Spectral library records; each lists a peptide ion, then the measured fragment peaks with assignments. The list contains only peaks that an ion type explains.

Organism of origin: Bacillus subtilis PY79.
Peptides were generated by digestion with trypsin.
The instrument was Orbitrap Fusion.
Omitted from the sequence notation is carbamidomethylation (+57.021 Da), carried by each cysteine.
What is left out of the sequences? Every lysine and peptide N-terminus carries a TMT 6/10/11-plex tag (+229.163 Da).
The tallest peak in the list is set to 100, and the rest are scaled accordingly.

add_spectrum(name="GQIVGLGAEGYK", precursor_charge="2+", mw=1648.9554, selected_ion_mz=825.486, peak_list=[(415.251, 100, "b2"), (1649.965, 96, "prec"), (230.171, 87, "intact tag"), (528.336, 67, "b3"), (1023.569, 60, "y8"), (500.341, 53, "a3"), (684.426, 51, "b5"), (627.404, 45, "b4"), (596.362, 42, "y3"), (376.277, 40, "y1"), (853.464, 36, "y6"), (1122.638, 32, "y9"), (387.256, 31, "a2"), (854.532, 28, "b7"), (287.192, 26, "b1"), (797.510, 21, "b6"), (1054.611, 19, "b9"), (769.515, 18, "a6"), (725.405, 18, "y4"), (925.569, 17, "b8"), (966.546, 15, "y7"), (796.442, 14, "y5"), (599.409, 13, "a4"), (539.340, 11, "y2"), (1111.631, 11, "b10"), (1235.719, 7, "y10"), (259.197, 6, "a1"), (1246.703, 6, "a11"), (1274.698, 5, "b11"), (707.397, 4, "y4-H2O"), (136.076, 4, "Imm-Y"), (897.575, 4, "a8")])
Estimated confidence: 0.99

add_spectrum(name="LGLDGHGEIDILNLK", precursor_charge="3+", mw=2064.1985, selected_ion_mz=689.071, peak_list=[(376.277, 100, "y1"), (230.171, 89, "intact tag"), (110.072, 51, "Imm-H"), (1236.644, 45, "b10"), (1008.531, 28, "b8"), (685.411, 28, "b5"), (879.491, 27, "b7"), (603.405, 21, "y3"), (794.474, 19, "a6"), (822.467, 18, "b6"), (489.362, 17, "y2"), (628.388, 14, "b4"), (716.489, 13, "y4"), (1218.635, 9, "b10-H2O"), (944.599, 7, "y6")])
Estimated confidence: 0.99

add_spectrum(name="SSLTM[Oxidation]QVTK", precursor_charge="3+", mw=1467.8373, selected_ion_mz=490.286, peak_list=[(477.324, 100, "y2"), (600.357, 72, "b4-H2O"), (618.367, 42, "b4"), (517.319, 36, "b3"), (404.235, 30, "b2"), (376.276, 26, "y1"), (576.393, 23, "y3"), (230.170, 17, "intact tag"), (687.426, 14, "y4-NH3"), (829.463, 13, "b6-CH4SO"), (765.403, 13, "b5"), (747.393, 11, "b5-H2O"), (701.405, 9, "b5-CH4SO"), (704.452, 9, "y4"), (590.372, 6, "a4"), (893.462, 6, "b6"), (101.071, 5, "Imm-Q"), (317.203, 5, "b1"), (376.240, 4, "a2"), (499.309, 3, "b3-H2O"), (276.102, 3, "internal M[Oxidation]Q"), (865.466, 3, "a6"), (459.313, 3, "y2-H2O"), (386.224, 2, "b2-H2O"), (558.382, 2, "y3-H2O"), (686.440, 2, "y4-H2O")])
Estimated confidence: 0.99

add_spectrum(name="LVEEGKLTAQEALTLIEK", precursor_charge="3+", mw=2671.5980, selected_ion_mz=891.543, peak_list=[(230.171, 100, "intact tag"), (1727.999, 80, "b12"), (376.277, 51, "y1"), (1924.118, 43, "b14-H2O"), (1527.919, 42, "b10"), (505.320, 42, "y2"), (832.537, 35, "y5"), (1328.819, 33, "b8"), (1841.085, 32, "b13"), (618.404, 32, "y3"), (343.255, 30, "b1"), (1114.690, 29, "b6"), (1227.770, 24, "b7"), (731.489, 24, "y4"), (571.367, 19, "b3"), (315.260, 19, "a1"), (1016.657, 18, "y7"), (442.324, 18, "b2"), (945.621, 16, "y6"), (1199.779, 14, "a7"), (1499.924, 14, "a10"), (1145.699, 11, "y8"), (1973.207, 10, "y14"), (1813.089, 9, "a13"), (1300.828, 9, "a8"), (921.046, 9, "b13(2+)"), (885.535, 8, "prec-H2O(3+)"), (1273.755, 8, "y9"), (1700.006, 7, "a12"), (1344.798, 7, "y10"), (1310.815, 6, "b8-H2O"), (713.479, 6, "y4-H2O"), (1709.995, 6, "b12-H2O")])
Estimated confidence: 0.99